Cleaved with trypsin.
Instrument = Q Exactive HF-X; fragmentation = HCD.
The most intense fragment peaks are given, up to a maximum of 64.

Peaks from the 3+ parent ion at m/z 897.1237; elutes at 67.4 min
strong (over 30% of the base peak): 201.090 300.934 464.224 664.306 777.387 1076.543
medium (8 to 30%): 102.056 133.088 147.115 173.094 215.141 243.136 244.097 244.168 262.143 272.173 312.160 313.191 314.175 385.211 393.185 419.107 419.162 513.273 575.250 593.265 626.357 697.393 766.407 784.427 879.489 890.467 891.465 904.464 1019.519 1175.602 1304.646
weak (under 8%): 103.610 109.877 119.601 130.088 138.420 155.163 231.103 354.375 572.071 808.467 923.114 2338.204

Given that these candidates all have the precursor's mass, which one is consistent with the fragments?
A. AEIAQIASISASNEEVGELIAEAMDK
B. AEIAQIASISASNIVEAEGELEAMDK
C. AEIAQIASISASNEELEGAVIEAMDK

A
Matched b and y fragment ions: 19 for A, 12 for B and 14 for C.

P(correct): 0.99
Identified fragments: 1076.543 -> y10 | 664.306 -> y6 | 777.387 -> y7 | 464.224 -> y4 | 201.090 -> b2 | 1175.602 -> y11 | 513.273 -> b5 | 314.175 -> b3 | 626.357 -> b6 | 697.393 -> b7 | 385.211 -> b4 | 593.265 -> y5 | 262.143 -> y2 | 891.465 -> y8 iso1 | 1304.646 -> y12 | 890.467 -> y8 | 393.185 -> y3 | 879.489 -> b9-H2O | 1019.519 -> y9 | 766.407 -> b8-H2O | 102.056 -> imm(E) | 173.094 -> a2 | 243.136 -> int(EI) | 575.250 -> y5-H2O | 313.191 -> int(IAQ) | 784.427 -> b8 | 147.115 -> y1 | 215.141 -> int(EI-CO) | 244.097 -> int(NE) | 130.088 -> y1-NH3